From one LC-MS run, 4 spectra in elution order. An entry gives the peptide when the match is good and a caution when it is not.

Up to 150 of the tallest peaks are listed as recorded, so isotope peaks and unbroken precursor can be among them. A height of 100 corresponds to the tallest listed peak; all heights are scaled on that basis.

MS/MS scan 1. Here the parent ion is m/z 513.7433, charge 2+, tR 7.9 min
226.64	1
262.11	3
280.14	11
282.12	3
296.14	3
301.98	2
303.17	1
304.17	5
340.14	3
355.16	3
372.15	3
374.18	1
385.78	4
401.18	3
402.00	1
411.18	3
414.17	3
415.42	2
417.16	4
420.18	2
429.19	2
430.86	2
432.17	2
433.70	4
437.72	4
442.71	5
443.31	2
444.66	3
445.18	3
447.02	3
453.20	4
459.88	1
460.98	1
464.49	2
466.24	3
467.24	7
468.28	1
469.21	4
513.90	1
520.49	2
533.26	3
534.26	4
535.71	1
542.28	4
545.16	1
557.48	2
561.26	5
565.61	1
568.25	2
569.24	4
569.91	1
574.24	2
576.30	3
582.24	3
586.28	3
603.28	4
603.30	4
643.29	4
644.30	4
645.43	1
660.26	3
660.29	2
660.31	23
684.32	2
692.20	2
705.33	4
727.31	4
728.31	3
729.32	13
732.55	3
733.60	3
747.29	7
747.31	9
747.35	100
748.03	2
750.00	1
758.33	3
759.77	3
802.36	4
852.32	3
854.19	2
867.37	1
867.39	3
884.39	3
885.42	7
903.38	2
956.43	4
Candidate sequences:
- AAHSGHYQR (98%)
Share of listed intensity explained: 50%
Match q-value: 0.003
Organism: Mus musculus
Fragment matches: y2 at 303.17, y3 at 466.24, y4 at 603.30, y5 at 660.31, y6 at 747.35, y6^2 at 374.18, y7 at 884.39, y7^2 at 442.71, b3 at 280.14, b6 at 561.26, y4-17 at 586.28, y5-17 at 643.29, y6-18 at 729.32, y7-17 at 867.39, y7-18^2 at 433.70, y8-18^2 at 469.21, HYQ internal at 429.19

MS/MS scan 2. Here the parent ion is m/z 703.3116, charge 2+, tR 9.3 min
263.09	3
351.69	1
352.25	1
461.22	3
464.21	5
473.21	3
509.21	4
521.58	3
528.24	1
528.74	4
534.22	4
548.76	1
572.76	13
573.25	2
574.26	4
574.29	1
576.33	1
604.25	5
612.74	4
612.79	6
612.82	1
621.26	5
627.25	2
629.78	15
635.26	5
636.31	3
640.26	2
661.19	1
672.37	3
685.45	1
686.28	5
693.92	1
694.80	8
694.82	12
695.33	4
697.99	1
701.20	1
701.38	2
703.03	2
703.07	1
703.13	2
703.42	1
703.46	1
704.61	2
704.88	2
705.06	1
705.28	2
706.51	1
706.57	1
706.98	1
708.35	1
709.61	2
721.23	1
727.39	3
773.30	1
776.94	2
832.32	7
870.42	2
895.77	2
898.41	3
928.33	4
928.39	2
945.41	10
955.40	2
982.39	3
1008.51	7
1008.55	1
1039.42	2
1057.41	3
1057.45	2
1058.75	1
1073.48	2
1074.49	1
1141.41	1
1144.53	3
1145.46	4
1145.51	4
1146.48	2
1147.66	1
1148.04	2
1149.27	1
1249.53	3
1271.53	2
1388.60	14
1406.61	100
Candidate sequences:
- FNAQLH[+57.0215]EC[+57.0215]SSR (45%)
- FNAQLHE[+57.0215]C[+57.0215]SSR (30%)
Too few site-determining ions to place the modification firmly.
Fragment matches, assuming the first: y4 at 509.21, y7^2 at 473.21, y8 at 1073.48, y9^2 at 572.76, y10^2 at 629.78, b4 at 461.22, b5 at 574.29, b8 at 1057.45, y7-17 at 928.39, y7-18^2 at 464.21, y8-18^2 at 528.24, y8-17^2 at 528.74, y10-17^2 at 621.26, prec-17^2 at 694.80, y8 iso1 at 1074.49

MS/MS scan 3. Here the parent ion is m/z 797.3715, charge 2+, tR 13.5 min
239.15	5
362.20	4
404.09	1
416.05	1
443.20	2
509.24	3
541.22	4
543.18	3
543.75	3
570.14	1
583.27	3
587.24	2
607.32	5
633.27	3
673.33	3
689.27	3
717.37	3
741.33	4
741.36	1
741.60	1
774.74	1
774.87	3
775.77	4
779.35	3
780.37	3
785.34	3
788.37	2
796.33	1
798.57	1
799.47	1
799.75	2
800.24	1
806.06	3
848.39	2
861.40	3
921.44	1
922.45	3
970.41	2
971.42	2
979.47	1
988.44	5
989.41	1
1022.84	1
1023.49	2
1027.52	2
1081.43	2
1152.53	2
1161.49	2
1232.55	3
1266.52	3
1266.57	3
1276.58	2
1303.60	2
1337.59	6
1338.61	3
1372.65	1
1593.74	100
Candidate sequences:
- K[+57.0215]AADETWEPFASGK (25%)
- [+57.0215]-KAADETWEPFASGK (10%)
Too few site-determining ions to place the modification firmly.
Fragment matches, assuming the first: y4 at 362.20, y8 at 921.44, y11 at 1266.57, y12 at 1337.59, b8 at 988.44, b10 at 1232.55, b11 at 1303.60, y7-18 at 717.37, b2-18 at 239.15, b8-18 at 970.41, prec-18^2 at 788.37, b8-18 iso1 at 971.42

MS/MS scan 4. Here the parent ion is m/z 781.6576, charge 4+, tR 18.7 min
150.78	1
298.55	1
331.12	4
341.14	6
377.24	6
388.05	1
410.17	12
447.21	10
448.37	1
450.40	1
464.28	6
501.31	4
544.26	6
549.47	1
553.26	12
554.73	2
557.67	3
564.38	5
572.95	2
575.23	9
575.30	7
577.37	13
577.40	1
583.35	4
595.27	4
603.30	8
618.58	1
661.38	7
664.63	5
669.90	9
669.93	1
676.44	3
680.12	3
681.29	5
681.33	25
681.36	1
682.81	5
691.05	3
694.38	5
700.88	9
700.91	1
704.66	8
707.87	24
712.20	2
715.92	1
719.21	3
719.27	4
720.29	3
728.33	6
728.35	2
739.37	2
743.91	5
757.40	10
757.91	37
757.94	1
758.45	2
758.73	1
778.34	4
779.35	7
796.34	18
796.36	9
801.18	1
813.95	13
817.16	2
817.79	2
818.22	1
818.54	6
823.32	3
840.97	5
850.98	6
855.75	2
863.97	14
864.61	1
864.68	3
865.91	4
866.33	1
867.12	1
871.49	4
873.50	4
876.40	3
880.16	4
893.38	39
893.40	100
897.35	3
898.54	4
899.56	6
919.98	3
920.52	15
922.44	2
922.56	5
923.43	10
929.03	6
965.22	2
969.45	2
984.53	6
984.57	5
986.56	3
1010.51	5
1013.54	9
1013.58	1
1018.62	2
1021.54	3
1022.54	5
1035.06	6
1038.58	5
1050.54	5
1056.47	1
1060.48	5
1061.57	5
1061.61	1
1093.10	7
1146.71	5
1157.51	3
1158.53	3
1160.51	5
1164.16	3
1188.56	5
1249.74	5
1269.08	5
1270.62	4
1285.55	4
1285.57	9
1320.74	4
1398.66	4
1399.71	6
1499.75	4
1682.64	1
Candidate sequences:
- GHPSPEAFVKPGPLVLVLQTYPDQSYQR (90%)
Share of listed intensity explained: 33%
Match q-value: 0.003
Organism: Mus musculus
Fragment matches: y4 at 553.26, y5 at 681.33, y6 at 796.36, y7 at 893.40, y7^2 at 447.21, y8 at 1056.47, y9 at 1157.51, y10 at 1285.57, y11 at 1398.66, b9 at 922.44, b10 at 1050.54, b14^2 at 707.87, b15^2 at 757.40, b16^2 at 813.95, y6-18 at 778.34, a10 at 1022.54, DQS internal at 331.12, PDQ internal at 341.14, PGPLVL internal at 577.37

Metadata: Sampled organism(s): Mus musculus. Experimental condition: material: zona pellucida from MII oocytes. Proteolytic enzyme: trypsin.